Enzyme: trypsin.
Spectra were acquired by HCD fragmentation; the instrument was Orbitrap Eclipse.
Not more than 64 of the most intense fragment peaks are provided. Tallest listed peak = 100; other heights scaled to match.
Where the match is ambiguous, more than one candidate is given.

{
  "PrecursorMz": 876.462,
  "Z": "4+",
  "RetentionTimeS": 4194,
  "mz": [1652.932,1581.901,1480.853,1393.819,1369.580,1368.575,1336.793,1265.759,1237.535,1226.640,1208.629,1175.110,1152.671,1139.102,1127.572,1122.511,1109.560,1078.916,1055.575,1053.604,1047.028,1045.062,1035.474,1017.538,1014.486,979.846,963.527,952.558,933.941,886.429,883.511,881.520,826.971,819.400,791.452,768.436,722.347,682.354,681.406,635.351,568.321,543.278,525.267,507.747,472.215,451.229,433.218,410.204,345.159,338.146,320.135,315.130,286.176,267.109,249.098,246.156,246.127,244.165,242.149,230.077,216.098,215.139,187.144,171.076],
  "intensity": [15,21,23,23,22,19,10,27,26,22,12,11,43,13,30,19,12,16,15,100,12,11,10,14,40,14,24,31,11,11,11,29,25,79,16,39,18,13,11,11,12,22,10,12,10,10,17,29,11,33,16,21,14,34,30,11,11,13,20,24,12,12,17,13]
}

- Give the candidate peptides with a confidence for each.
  {"SGTSPISQQQLVTSYC[Carbamidomethyl]LATSGALVTALSLNHAVK": 0.99}

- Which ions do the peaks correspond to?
  internal SQ (216.098), internal QL (242.149), internal LAT (286.176), b4-H2O (315.130), internal C[Carbamidomethyl]LA (345.159), internal SQQQ (472.215), b6-H2O (525.267), b6 (543.278), y5 (568.321), y6 (681.406), internal PISQQQ (682.354), y7 (768.436), y16^2 (791.452), y17^2 (826.971), y8 (881.520), y18^2 (883.511), b9 (886.429), y9 (952.558), y19^2 (963.527), b10 (1014.486), y20^2 (1045.062), y10 (1053.604), b11-H2O (1109.560), b11 (1127.572), y22^2 (1139.102), y11 (1152.671), b12-H2O (1208.629), b12 (1226.640), y12 (1265.759), y13 (1336.793), y14 (1393.819), y15 (1480.853), y16 (1581.901), y17 (1652.932)

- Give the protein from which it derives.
  Sideroflexin-1-3 (Sfxn1-3, Q9VN13), residues 136 to 169.